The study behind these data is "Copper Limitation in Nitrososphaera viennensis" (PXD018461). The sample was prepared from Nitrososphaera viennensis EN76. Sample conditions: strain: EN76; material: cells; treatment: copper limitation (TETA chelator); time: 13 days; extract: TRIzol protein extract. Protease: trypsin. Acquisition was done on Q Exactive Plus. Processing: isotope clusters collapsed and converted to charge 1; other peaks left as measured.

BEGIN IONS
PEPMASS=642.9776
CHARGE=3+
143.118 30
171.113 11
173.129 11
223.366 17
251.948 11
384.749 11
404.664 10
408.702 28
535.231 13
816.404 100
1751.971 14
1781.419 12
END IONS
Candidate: GISLASFFGC[+57.0215]APALDMNR, probability 60%
Precursor neutral mass: 1925.911 Da
Peak annotations: 143.118 is a2; 171.113 is b2; 408.702 is y7^2+; 535.231 is y4; 816.404 is y7